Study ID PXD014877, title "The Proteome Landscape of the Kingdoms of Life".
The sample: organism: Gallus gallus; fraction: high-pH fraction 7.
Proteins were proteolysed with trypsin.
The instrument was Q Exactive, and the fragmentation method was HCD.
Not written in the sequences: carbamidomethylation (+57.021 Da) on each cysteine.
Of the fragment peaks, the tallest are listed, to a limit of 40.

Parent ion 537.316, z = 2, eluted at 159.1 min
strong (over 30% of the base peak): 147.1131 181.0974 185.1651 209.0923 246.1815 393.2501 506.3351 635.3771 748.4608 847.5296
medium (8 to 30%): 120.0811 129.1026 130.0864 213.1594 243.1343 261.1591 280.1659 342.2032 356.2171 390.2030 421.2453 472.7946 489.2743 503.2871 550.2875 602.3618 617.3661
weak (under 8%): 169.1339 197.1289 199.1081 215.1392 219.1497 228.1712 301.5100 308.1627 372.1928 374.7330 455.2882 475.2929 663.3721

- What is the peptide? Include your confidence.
  EPVIELFVK [99%]

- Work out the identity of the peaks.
  m/z 635.3771: y5
m/z 748.4608: y6
m/z 209.0923: b2-H2O
m/z 393.2501: y3
m/z 847.5296: y7
m/z 506.3351: y4
m/z 185.1651: int. VI-CO
m/z 147.1131: y1
m/z 246.1815: y2
m/z 243.1343: int. IE
m/z 390.2030: int. ELF
m/z 617.3661: y5-H2O
m/z 550.2875: b5-H2O
m/z 130.0864: y1-NH3
m/z 356.2171: int. IEL
m/z 129.1026: y1-H2O
m/z 421.2453: b4-H2O
m/z 342.2032: int. VIE
m/z 261.1591: int. LF
m/z 213.1594: int. VI
m/z 489.2743: int. ELFV
m/z 120.0811: F immonium
m/z 503.2871: int. IELF
m/z 472.7946: y8++
m/z 197.1289: int. PV
m/z 308.1627: b3-H2O
m/z 199.1081: a2
m/z 169.1339: int. PV-CO
m/z 215.1392: int. IE-CO
m/z 372.1928: int. ELF-H2O
m/z 455.2882: int. VIEL
m/z 374.7330: y6++
m/z 228.1712: y2-H2O
m/z 663.3721: b6-H2O

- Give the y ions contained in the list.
  y1, y2, y3, y4, y5, y6, y7 and y8.

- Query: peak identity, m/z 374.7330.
  m/z 374.7330: y6++, the last 6 residues (IELFVK), charge 2+.

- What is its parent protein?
  Chloride intracellular channel 4 (clic4, Q7ZTT4, Danio rerio), residues 15 to 23 (not unique: other genes encoding it, 1).

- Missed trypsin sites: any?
  No missed sites.